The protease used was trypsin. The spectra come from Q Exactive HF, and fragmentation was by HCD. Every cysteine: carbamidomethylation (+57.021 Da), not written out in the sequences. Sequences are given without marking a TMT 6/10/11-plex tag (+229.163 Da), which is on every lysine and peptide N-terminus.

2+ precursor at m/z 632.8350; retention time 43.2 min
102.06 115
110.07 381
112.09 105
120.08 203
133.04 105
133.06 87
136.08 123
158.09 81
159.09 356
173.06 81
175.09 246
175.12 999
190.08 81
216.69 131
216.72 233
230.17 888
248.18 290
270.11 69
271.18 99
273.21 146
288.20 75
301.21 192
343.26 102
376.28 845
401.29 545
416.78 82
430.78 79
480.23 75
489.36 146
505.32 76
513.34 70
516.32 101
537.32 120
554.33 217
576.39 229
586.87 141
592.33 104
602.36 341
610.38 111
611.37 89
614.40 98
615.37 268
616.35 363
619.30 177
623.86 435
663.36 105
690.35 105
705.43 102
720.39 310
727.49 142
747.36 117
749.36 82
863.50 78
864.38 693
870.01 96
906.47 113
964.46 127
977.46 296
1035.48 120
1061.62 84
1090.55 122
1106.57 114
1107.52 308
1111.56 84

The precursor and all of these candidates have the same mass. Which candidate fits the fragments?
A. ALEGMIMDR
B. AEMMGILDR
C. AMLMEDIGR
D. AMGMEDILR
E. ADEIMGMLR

Choice D, AMGMEDILR.

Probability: 0.99
Assignments:
m/z 102.06: imm. E
m/z 112.09: imm. R-NH3
m/z 158.09: y1-NH3
m/z 175.12: y1
m/z 230.17: tag ion
m/z 271.18: y2-NH3
m/z 273.21: a1
m/z 288.20: y2
m/z 301.21: b1
m/z 401.29: y3
m/z 516.32: y4
m/z 749.36: b5
m/z 864.38: b6
m/z 964.46: y8
m/z 977.46: b7
m/z 1090.55: b8
Apparently also in the isolation window: FAGSAGWEGTESLK/3 at m/z 633.34, with y1 376.28, y2 489.36, y3 576.39, b4 592.33, b5 663.36, y4 705.43, b6 720.39, y6 863.50, b7 906.47